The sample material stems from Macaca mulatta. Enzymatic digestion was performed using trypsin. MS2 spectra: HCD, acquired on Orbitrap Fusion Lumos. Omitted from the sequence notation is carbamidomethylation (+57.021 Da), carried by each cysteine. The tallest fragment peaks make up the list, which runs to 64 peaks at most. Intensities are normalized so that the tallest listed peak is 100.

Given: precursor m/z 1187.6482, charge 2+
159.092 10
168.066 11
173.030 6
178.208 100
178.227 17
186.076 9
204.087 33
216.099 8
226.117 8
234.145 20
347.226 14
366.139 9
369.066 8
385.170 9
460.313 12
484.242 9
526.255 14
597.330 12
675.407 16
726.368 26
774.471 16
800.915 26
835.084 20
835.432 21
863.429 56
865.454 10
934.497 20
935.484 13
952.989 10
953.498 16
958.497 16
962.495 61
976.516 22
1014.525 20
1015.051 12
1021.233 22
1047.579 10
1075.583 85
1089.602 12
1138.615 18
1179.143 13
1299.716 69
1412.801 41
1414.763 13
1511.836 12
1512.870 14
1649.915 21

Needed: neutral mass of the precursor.
2373.282 Da [(m/z − 1.00728) × 2].

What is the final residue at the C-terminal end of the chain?
Lysine, symbol K.

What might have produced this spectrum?
VPTADLEHVLPLAEDVTNILSK [99%]

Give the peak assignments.
b10: 1075.583
y12: 1299.716
b9: 962.495
b8: 863.429
y13: 1412.801
b15^2: 800.915
b7: 726.368
a8: 835.432
a9: 934.497
b19^2: 1014.525
y2: 234.145
y6: 675.407
y7: 774.471
y3: 347.226
int(PLAED): 526.255
prec-17^2: 1179.143
y20^2: 1089.602
b6: 597.330
y4: 460.313
a10: 1047.579
int(PTAD): 385.170
b5: 484.242
int(TN): 216.099

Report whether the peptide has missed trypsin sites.
Missed sites: 0.

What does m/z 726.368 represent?
At m/z 726.368: b7, corresponding to the first 7 residues (VPTADLE), charge 1+.